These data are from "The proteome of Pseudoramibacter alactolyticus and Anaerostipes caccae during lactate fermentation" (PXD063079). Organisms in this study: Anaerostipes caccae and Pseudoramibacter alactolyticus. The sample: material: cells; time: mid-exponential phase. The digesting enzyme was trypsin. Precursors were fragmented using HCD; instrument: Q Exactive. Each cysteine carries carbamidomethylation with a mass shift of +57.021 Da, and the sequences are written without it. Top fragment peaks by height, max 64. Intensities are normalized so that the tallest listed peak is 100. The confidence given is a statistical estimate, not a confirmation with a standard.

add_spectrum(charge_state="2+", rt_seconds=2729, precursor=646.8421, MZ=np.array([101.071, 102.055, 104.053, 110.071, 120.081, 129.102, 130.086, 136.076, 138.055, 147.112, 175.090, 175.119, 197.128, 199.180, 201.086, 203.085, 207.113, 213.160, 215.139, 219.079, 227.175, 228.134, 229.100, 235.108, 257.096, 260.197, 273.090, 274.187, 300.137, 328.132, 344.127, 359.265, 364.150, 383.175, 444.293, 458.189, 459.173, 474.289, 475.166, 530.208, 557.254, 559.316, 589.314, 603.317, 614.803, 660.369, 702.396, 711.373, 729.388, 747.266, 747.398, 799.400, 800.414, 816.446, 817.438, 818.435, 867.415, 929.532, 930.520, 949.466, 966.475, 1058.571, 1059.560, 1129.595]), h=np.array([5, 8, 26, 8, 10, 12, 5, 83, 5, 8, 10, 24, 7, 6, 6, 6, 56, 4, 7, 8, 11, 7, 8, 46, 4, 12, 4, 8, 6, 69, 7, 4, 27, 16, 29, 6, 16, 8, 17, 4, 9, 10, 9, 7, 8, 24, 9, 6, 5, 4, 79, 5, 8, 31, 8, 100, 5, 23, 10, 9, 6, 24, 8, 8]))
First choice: YAEINLDDVLK (0.99)
Formula: C58H93N13O20
Matched intensity: 36%
Backbone bonds with an ion: 9 of 10
Observed mass: 1291.670 Da
Labelled peaks: Y immonium = 136.076, a2+ = 207.113, b2+ = 235.108, y7+ = 816.446, b3+ = 364.150, y9+ = 1058.571, y8+ = 929.532, y2+ = 260.197, y1-H2O+ = 129.102, y5+ = 589.314, y6+ = 702.396, y1+ = 147.112, y4+ = 474.289, E immonium = 102.055, internal-NLDD = 458.189, y1-NH3+ = 130.086, y3+ = 359.265